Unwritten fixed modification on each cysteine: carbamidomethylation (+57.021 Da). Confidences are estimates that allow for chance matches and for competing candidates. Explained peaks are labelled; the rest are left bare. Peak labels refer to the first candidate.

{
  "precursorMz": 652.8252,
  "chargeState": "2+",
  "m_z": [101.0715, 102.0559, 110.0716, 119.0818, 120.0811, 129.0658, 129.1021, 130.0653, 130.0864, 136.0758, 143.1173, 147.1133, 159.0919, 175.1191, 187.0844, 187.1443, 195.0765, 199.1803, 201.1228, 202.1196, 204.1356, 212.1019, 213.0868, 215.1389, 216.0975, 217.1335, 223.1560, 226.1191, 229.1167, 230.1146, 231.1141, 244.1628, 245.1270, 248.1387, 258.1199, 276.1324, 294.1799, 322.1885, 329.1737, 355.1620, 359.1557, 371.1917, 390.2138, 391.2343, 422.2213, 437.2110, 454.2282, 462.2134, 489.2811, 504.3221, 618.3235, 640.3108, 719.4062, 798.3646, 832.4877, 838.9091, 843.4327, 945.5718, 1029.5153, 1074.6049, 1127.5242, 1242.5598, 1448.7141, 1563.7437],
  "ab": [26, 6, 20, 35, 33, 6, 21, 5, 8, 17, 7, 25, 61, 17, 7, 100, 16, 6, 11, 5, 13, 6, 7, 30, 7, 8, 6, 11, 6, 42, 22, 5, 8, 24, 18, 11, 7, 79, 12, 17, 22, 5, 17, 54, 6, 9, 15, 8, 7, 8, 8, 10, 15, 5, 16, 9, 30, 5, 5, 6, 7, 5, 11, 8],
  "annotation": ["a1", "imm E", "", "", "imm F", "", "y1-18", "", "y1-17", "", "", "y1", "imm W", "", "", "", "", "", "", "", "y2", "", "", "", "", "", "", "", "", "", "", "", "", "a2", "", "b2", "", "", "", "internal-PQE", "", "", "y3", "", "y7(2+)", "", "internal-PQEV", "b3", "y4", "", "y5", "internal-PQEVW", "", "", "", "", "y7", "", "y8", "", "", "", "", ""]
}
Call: QFWPQEVWGK, 0.99
Modifications: none
Molecular formula: C64H85N15O15
Calculated mass: 1303.6350 Da
Explained intensity: 33%
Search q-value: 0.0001
Measured neutral mass: 1303.636 Da
Order not fixed by the main ion series: Q1-F2, P4-Q5

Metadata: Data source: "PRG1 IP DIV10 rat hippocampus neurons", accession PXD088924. The sample analysed here came from Rattus norvegicus. Sample details: material: primary hippocampal neurons, immunoprecipitate; time: 10 days in vitro. Cleaved with trypsin. Instrument for these spectra: Q Exactive HF-X. The software merged each recognised isotope cluster into one peak at charge 1.